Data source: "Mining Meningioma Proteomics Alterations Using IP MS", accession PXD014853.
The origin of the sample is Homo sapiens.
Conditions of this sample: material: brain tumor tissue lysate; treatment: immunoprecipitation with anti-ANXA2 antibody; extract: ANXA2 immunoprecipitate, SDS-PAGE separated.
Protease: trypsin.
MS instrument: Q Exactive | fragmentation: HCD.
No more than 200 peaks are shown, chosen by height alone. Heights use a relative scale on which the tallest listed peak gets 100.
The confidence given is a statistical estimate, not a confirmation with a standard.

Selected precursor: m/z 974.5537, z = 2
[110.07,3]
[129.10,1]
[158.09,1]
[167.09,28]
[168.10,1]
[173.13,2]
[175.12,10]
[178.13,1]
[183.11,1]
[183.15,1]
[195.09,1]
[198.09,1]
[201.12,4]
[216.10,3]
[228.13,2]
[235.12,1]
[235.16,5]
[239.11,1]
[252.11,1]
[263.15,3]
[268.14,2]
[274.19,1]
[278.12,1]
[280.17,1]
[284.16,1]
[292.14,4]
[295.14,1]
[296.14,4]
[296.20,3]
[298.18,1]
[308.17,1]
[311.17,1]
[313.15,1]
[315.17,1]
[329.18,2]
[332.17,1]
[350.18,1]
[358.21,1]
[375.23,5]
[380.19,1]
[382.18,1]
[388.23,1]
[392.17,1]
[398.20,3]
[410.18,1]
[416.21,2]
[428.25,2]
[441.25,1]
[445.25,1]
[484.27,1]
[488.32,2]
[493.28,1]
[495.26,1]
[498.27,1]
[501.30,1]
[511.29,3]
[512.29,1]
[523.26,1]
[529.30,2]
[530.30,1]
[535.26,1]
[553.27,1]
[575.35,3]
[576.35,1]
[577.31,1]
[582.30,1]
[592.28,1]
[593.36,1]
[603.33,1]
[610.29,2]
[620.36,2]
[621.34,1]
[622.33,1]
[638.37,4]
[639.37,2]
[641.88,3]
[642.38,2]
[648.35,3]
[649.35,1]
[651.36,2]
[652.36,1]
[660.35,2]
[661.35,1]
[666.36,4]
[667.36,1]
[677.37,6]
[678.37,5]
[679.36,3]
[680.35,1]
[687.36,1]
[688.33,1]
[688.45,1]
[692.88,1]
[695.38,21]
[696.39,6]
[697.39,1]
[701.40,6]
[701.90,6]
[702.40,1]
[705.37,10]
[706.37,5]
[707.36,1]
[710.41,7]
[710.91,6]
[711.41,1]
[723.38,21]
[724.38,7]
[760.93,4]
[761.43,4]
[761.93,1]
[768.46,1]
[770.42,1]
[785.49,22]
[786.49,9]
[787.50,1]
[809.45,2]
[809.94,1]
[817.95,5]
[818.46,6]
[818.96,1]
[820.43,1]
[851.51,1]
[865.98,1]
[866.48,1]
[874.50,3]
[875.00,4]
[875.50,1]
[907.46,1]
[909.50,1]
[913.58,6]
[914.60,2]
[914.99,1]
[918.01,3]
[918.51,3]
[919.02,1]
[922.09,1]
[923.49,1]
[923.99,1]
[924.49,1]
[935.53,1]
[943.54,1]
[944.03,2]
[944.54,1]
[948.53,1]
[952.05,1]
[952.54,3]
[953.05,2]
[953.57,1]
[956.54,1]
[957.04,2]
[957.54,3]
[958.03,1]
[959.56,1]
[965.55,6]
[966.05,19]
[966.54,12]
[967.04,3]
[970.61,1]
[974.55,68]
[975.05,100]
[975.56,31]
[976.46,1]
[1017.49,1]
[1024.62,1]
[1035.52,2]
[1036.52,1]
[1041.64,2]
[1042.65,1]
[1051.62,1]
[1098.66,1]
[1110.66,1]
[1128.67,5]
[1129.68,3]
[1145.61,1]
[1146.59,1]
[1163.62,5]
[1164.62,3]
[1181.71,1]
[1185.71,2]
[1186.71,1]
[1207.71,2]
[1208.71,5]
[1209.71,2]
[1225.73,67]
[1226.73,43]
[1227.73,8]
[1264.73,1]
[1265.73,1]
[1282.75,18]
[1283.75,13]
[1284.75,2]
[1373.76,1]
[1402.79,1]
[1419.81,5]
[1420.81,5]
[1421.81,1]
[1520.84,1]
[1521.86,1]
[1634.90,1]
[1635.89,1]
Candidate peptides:
- LSINTH(+57.02)PSQKPLSITVR, more likely than not
Precursor neutral mass: 1947.093 Da
Marked peaks: 110.07 is immonium H, 158.09 is y1-NH3, 173.13 is a2, 175.12 is y1, 183.11 is b2-H2O, 198.09 is int NT-H2O, 201.12 is b2, 216.10 is int NT, 228.13 is int IN, 268.14 is int TH(+57.02)-CO, 274.19 is y2, 278.12 is int TH(+57.02)-H2O, 280.17 is int PLS-H2O, 292.14 is int H(+57.02)P, 295.14 is int PSQ-H2O, 296.14 is int TH(+57.02), 296.20 is b3-H2O, 298.18 is int PLS, 311.17 is int INT-H2O, 313.15 is int PSQ, 315.17 is int SIN, 329.18 is int INT, 358.21 is y3-NH3, 375.23 is y3, 392.17 is int NTH(+57.02)-H2O, 410.18 is int NTH(+57.02), 416.21 is int SINT, 428.25 is b4, 441.25 is int PSQK, 488.32 is y4, 501.30 is a5, 511.29 is b5-H2O, 512.29 is b5-H2O M+1, 523.26 is int INTH(+57.02), 529.30 is b5, 530.30 is b5 M+1, 575.35 is y5, 576.35 is y5 M+1, 695.38 is a6, 696.39 is a6 M+1, 697.39 is a6 M+2, 701.40 is y12-H2O^2+, 701.90 is y12-H2O^2+ M+1, 702.40 is y12-H2O^2+ M+2, 705.37 is b6-H2O, 706.37 is b6-H2O M+1, 707.36 is b6-H2O M+2, 710.41 is y12^2+, 710.91 is y12^2+ M+1, 711.41 is y12^2+ M+2, 723.38 is b6, 724.38 is b6 M+1, 760.93 is y13^2+, 761.43 is y13^2+ M+1, 761.93 is y13^2+ M+2, 768.46 is y7-NH3, 785.49 is y7, 786.49 is y7 M+1, 787.50 is y7 M+2, 809.45 is y14-NH3^2+, 817.95 is y14^2+, 818.46 is y14^2+ M+1, 818.96 is y14^2+ M+2, 820.43 is b7, 865.98 is y15-NH3^2+, 866.48 is y15-NH3^2+ M+1, 874.50 is y15^2+, 875.00 is y15^2+ M+1, 875.50 is y15^2+ M+2, 907.46 is b8, 909.50 is y16-NH3^2+, 913.58 is y8, 918.01 is y16^2+, 918.51 is y16^2+ M+1, 919.02 is y16^2+ M+2, 965.55 is p-H2O^2+, 966.05 is p-NH3^2+, 966.54 is p-NH3^2+ M+1, 967.04 is p-NH3^2+ M+2, 974.55 is p^2+, 975.05 is p^2+ M+1, 975.56 is p^2+ M+2, 1024.62 is y9-NH3, 1035.52 is b9, 1036.52 is b9 M+1, 1041.64 is y9, 1042.65 is y9 M+1, 1110.66 is y10-H2O, 1128.67 is y10, 1129.68 is y10 M+1, 1145.61 is b10-H2O, 1146.59 is b10-NH3, 1163.62 is b10, 1164.62 is b10 M+1, 1207.71 is y11-H2O, 1208.71 is y11-NH3, 1209.71 is y11-NH3 M+1, 1225.73 is y11, 1226.73 is y11 M+1, 1227.73 is y11 M+2, 1373.76 is b12, 1402.79 is y12-NH3, 1419.81 is y12, 1420.81 is y12 M+1, 1421.81 is y12 M+2, 1520.84 is y13, 1634.90 is y14, 1635.89 is y14 M+1